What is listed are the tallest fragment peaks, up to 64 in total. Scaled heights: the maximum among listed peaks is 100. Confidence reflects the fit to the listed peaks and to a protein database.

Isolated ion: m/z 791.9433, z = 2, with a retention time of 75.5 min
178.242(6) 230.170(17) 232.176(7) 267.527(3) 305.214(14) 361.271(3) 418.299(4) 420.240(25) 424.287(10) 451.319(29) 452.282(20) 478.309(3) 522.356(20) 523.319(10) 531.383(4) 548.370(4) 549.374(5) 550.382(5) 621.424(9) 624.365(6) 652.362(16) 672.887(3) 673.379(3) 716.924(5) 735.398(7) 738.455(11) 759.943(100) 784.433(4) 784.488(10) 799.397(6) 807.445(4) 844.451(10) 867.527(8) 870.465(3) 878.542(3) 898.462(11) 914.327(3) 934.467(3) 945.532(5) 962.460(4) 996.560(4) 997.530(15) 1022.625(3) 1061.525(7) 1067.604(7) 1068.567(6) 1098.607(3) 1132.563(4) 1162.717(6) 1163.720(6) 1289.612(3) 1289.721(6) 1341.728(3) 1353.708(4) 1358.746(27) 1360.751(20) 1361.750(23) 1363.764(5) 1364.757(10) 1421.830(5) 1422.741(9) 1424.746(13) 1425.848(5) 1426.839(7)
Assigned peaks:
451.32 y1
522.36 y2
621.42 y3
784.49 y4
452.28 b1
523.32 b2
652.36 b3
799.40 b4
962.46 b5
1061.53 b6
1132.56 b7
867.53 y5-CH4SO
996.56 y6-CH4SO
1067.60 y7-CH4SO
735.40 b4-CH4SO
898.46 b5-CH4SO
997.53 b6-CH4SO
1068.57 b7-CH4SO
424.29 a1
624.37 a3
934.47 a5
759.94 p-CH4SO++
305.21 tag ion
Putative peptide: [+304.2071]-FAEM[+15.9949]YVAK[+304.2071], near certain, 99%
Modified residues: a TMTpro tag on the N-terminus, oxidation on M4 and a TMTpro tag on K8 | Mass error: -0.1 ppm | Matched intensity: 53% | Source protein: Elongation factor 2 (EEF2, P13639) | Location: 228-235 | Species: Homo sapiens | Precursor neutral mass: 1581.872 Da | Stretches of unproven order: none

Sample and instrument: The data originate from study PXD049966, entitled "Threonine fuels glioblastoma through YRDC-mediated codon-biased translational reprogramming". Sample origin: Homo sapiens. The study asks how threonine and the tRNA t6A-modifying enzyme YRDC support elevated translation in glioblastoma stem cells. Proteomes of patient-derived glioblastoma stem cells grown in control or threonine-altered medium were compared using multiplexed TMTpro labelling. Conditions of this sample: strain: GSC456; material: glioblastoma stem cells; health: glioblastoma; fraction: 04. Proteolysis was carried out with trypsin. For these measurements the instrument was Orbitrap Fusion Lumos and fragmentation was done by HCD.